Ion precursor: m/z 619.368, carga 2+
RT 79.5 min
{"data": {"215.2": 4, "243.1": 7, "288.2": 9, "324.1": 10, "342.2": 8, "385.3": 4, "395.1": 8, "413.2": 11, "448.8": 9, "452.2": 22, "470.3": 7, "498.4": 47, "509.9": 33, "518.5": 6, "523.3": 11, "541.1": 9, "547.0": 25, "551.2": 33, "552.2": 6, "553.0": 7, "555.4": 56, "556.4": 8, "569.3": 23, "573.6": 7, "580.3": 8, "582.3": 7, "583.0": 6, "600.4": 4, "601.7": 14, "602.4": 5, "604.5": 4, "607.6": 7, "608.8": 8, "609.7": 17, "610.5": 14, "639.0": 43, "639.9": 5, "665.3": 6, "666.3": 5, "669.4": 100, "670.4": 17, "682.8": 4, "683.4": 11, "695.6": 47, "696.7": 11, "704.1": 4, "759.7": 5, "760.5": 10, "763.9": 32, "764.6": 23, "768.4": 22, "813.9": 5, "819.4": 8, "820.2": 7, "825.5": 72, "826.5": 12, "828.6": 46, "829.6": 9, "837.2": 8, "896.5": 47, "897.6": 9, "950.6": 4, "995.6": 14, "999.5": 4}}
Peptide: EIVAGVNPGLIR [confident, 99%]
Molecular formula: C55H96N16O16; Calculated mass: 1236.7190 Da; Share of listed intensity explained: 52%; Taxon: Pisum sativum; Residues the ladder does not order: E1-I2, P8-L10, I11-R12
Peaks accounted for:
215.2 → a2
243.1 → b2
288.2 → y2
324.1 → b3-H2O
342.2 → b3
395.1 → b4-H2O
413.2 → b4
448.8 → y9++
452.2 → b5-H2O
470.3 → b5
498.4 → y10++
555.4 → y5
556.4 → y5 isotope
569.3 → b6
665.3 → b7-H2O
669.4 → y6
670.4 → y6 isotope
683.4 → b7
768.4 → y7
819.4 → b9-H2O
825.5 → y8
826.5 → y8 isotope
896.5 → y9
897.6 → y9 isotope
950.6 → b10
995.6 → y10

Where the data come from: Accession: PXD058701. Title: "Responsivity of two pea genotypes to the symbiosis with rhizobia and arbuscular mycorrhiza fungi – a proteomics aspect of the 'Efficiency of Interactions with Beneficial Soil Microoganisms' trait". Organism: Lathyrus oleraceus. Recorded for this sample: strain: k-3358 (low responsive); material: root; treatment: non-inoculated control; time: 4 weeks growth; medium: non-sterile soil. Peptides were generated by digestion with trypsin. The instrument in this experiment was LTQ Orbitrap; ions were fragmented by CID. Fragment m/z values are accurate only to about 0.5.